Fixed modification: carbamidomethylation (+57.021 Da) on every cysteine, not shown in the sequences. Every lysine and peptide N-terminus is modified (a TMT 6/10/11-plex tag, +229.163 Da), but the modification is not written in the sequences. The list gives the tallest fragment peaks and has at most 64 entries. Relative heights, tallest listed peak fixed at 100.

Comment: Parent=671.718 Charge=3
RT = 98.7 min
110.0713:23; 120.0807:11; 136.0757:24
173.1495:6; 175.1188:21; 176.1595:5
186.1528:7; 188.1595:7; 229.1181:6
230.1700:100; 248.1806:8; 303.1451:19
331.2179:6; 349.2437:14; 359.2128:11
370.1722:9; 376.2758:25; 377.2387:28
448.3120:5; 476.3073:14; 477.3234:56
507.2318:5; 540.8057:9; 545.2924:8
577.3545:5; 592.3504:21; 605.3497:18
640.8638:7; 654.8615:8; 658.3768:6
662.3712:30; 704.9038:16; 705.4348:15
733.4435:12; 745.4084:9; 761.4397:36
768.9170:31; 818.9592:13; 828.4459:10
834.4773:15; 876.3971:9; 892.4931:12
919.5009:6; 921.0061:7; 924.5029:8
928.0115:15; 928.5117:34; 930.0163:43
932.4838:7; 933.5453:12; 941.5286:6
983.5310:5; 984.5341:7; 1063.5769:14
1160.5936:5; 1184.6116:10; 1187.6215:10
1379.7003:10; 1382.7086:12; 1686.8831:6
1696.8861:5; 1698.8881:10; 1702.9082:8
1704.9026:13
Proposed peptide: FVEGVYRVELDTK (secure)
Molecular formula: C87[13C]8H151N19[15N]2O26 | Monoisotopic mass: 2012.1348 Da | Intensity explained: 57% | Backbone bonds with an ion: 12 of 12 | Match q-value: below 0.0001 | From protein: Transthyretin (Ttr, P07309) | Protein positions: 84-96 | Neutral mass: 2012.132 Da | Residues the ladder does not order: none
Labelled peaks: 120.0807 -> Imm-F | 136.0757 -> Imm-Y | 229.1181 -> internal VE | 230.1700 -> intact tag | 349.2437 -> a1+ | 376.2758 -> y1+ | 377.2387 -> b1+ | 448.3120 -> a2+ | 476.3073 -> b2+ | 477.3234 -> y2+ | 540.8057 -> b7++ | 577.3545 -> a3+ | 592.3504 -> y3+ | 605.3497 -> b3+ | 654.8615 -> b9++ | 662.3712 -> b4+ | 704.9038 -> y10++ | 705.4348 -> y4+ | 733.4435 -> a5+ | 761.4397 -> b5+ | 768.9170 -> b11++ | 818.9592 -> y12++ | 834.4773 -> y5+ | 924.5029 -> b6+ | 933.5453 -> y6+ | 1063.5769 -> b7-NH3+

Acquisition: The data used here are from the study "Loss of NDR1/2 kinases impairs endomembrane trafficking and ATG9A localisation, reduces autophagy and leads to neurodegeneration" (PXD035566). The biological material was derived from Mus musculus. Sample conditions: strain: C57BL/6J background; material: hippocampus; time: postnatal day 20; extract: total proteome (phospho-enrichment flow-through), high-pH reversed-phase fraction; tmt mix: 5 control and 5 Ndr1/2 double knockout hippocampi; fraction: high-pH fraction 4. Protease: trypsin. Note that the data were acquired on Orbitrap Eclipse with HCD fragmentation.